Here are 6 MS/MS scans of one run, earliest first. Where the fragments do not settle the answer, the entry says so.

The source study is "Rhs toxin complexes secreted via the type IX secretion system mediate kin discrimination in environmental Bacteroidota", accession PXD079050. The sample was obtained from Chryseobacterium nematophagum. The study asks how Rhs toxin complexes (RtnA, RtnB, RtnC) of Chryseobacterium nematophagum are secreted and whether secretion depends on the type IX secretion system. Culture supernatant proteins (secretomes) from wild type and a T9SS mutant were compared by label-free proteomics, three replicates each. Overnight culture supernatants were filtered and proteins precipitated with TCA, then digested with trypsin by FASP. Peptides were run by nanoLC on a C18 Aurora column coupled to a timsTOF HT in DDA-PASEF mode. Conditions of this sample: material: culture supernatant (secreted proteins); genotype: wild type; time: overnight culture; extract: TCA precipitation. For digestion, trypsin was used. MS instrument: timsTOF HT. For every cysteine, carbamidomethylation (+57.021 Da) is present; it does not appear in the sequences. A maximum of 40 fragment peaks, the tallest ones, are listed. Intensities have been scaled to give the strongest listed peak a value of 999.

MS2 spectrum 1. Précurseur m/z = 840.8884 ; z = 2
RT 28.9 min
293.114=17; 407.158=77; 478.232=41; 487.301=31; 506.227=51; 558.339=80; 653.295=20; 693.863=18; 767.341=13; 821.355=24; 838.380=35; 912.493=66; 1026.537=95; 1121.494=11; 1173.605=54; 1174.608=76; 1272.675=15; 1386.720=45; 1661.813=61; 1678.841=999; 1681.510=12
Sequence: unknown
Some peaks fit a peptide that may have been co-isolated: YENVFNAPADAPSKR, 2+, precursor 839.91. Ions: 293.114 = b(2), 407.158 = b(3), 487.301 = y(4), 506.227 = b(4), 558.339 = y(5), 653.295 = b(5), 767.341 = b(6), 912.493 = y(9), 1026.537 = y(10), 1121.494 = b(10), 1173.605 = y(11), 1272.675 = y(12), 1386.720 = y(13)

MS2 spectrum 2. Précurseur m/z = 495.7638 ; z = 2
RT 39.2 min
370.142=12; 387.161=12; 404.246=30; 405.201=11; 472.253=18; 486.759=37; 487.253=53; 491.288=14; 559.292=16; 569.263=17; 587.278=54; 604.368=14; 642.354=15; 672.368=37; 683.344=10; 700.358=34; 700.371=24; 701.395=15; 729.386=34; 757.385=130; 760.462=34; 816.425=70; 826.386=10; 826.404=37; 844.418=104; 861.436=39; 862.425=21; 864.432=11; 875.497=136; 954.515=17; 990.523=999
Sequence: ACRQAGLSK (55%)
What each peak is: 404.246 = y(4), 486.759 = prec-H2O 2+, 487.253 = prec-NH3 2+, 569.263 = b(5)-H2O, 587.278 = b(5), 729.386 = a(7), 757.385 = b(7), 826.404 = b(8)-H2O, 844.418 = b(8)

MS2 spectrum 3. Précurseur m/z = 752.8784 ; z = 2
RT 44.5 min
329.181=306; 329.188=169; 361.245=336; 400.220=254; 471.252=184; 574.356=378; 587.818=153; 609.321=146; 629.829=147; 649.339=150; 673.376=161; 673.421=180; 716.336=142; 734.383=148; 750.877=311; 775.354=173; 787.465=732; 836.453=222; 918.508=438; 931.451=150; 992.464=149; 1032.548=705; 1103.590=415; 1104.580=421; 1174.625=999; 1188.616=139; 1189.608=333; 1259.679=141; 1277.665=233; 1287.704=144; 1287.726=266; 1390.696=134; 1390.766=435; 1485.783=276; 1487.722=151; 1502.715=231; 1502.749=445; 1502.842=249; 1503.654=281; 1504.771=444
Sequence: no peptide assigned
Some peaks fit a peptide that may have been co-isolated: SQIAANMNVNVTLK, 2+, precursor 751.90. Ions: 329.181 = b(3), 361.245 = y(3), 400.220 = b(4), 471.252 = b(5), 574.356 = y(5), 673.421 = y(6), 716.336 = b(7), 787.465 = y(7), 918.508 = y(8), 1032.548 = y(9), 1103.590 = y(10), 1174.625 = y(11), 1287.704 = y(12)

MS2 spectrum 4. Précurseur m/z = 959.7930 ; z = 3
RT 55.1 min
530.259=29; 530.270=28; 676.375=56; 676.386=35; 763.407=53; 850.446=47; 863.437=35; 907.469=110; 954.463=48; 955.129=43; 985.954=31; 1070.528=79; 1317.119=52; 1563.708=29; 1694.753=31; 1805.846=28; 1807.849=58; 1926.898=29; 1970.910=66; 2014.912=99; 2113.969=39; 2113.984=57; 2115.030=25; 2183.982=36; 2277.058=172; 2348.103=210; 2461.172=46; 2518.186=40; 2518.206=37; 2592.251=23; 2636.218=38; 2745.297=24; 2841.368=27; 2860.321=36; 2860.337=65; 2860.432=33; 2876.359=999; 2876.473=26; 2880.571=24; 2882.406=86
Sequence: unidentified
Some peaks fit a peptide that may have been co-isolated: MLNGLAYVSYHTNDNLYGSSPYGALR, 3+, precursor 959.46. Ions: 676.375 = y(6), 763.407 = y(7), 850.446 = y(8), 907.469 = y(9), 1070.528 = y(10), 2014.912 = y(18), 2113.969 = b(19), 2113.984 = y(19), 2277.058 = y(20), 2348.103 = y(21), 2461.172 = y(22), 2518.206 = y(23)

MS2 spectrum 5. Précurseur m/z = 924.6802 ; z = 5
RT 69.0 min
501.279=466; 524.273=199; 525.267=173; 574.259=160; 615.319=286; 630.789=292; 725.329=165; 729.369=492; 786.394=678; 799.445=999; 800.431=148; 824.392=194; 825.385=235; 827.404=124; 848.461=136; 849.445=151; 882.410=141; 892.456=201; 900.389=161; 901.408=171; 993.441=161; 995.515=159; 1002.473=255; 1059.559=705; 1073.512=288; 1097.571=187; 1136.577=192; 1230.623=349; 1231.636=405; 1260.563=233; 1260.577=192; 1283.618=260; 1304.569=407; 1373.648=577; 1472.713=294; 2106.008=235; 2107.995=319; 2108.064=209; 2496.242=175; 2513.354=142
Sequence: none found

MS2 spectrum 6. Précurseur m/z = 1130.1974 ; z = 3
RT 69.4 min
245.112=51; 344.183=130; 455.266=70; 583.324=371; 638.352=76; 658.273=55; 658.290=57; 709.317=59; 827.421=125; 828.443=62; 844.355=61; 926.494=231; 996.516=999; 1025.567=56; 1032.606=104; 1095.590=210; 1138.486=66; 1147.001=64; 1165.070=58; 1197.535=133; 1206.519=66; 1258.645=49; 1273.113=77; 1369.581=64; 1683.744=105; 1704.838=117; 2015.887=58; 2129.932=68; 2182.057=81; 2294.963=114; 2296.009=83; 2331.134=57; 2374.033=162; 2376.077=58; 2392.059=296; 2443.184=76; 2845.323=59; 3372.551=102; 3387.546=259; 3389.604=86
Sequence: unknown
Some peaks fit a peptide that may have been co-isolated: ETQNANWTNFYSNIQGFNYVPGYEYVLR, 3+, precursor 1129.87. Ions: 844.355 = b(7), 996.516 = y(8), 1095.590 = y(9), 1206.519 = b(10), 1258.645 = y(10), 1369.581 = b(11), 1683.744 = b(14), 1704.838 = y(14), 2015.887 = b(17), 2129.932 = b(18), 2182.057 = y(18), 2392.059 = b(20), 2443.184 = y(20)